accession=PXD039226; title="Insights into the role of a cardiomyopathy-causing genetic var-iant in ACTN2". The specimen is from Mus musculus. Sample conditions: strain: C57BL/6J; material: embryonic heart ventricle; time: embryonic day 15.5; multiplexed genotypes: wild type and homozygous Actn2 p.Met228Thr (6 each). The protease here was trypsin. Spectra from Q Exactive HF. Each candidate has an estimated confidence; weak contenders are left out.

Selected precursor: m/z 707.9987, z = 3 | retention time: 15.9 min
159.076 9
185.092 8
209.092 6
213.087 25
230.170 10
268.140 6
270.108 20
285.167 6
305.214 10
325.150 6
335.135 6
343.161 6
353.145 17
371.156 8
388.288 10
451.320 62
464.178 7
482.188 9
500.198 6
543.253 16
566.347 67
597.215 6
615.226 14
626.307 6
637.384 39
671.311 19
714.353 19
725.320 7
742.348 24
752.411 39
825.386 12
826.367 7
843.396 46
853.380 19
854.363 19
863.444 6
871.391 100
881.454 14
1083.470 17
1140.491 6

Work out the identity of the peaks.
451.320 [y_1]; 566.347 [y_2]; 637.384 [y_3]; 752.411 [y_4]; 881.454 [y_5]; 626.307 [y_9++]; 285.167 [b_2]; 543.253 [b_4]; 671.311 [b_5]; 742.348 [b_6]; 871.391 [b_7]; 1083.470 [b_9]; 1140.491 [b_10]; 863.444 [y_5-H2O]; 268.140 [b_2-NH3]; 725.320 [b_6-NH3]; 853.380 [b_7-H2O]; 854.363 [b_7-NH3]; 714.353 [a_6]; 843.396 [a_7]; 159.076 [int(GT)]; 185.092 [int(PD-CO)]; 213.087 [int(PD)]; 270.108 [int(PDG)]; 371.156 [int(PDGT)]; 500.198 [int(PDGTE)]; 615.226 [int(PDGTED)]; 305.214 [whole tag]

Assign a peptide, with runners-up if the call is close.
{"QREEQAEPDGTEDADK[TMTpro]": 0.99}

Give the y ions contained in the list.
y1, y2, y3, y4, y5 and y9.